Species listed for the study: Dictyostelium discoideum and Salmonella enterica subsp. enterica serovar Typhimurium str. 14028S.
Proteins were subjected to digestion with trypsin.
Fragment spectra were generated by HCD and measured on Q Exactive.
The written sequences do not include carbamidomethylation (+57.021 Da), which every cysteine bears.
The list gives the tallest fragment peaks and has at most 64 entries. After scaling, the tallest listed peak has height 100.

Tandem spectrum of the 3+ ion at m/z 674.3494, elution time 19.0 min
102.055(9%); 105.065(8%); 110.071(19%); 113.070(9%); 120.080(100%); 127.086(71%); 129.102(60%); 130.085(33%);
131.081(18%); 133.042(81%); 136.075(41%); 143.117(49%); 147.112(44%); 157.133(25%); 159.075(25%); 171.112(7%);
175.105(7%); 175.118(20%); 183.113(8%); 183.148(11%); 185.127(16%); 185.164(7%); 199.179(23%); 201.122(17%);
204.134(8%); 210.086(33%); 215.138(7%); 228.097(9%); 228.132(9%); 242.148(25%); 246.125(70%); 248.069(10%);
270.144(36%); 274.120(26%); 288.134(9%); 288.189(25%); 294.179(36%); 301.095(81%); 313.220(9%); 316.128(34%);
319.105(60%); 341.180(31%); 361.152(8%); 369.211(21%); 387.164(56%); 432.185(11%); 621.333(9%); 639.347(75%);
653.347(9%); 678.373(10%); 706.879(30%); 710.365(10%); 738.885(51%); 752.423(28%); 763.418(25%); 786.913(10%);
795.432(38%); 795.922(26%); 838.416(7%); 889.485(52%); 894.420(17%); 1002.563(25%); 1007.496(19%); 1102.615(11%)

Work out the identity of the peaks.
immonium H 110.071, immonium F 120.080, y1-H2O 129.102, y1-NH3 130.085, a2 131.081, immonium C(cam) 133.042, int LG-CO 143.117, y1 147.112, b2 159.075, int LG 171.112, int CI-CO 246.125, int SC 248.069, int CI 274.120, y2 294.179, b3-H2O 301.095, b3 319.105, int SCI 361.152, b4 432.185, y5-H2O 621.333, y5 639.347, y11 2+ 653.347, y12-CH4SO 2+ 678.373, y13-CH4SO 2+ 706.879, y12 2+ 710.365, y13 2+ 738.885, y6 752.423, y14-NH3 2+ 786.913, y14 2+ 795.432, y7 889.485, y8 1002.563

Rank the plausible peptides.
ASCILGNGM[Oxidation]VIHLPTFFK
How sure: 0.99

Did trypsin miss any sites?
None.

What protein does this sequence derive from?
Adenylosuccinate synthetase (purA, P21900, Dictyostelium discoideum), residues 63 to 80.

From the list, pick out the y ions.
y1, y2, y5, y6, y7, y8, y11, y12, y13 and y14.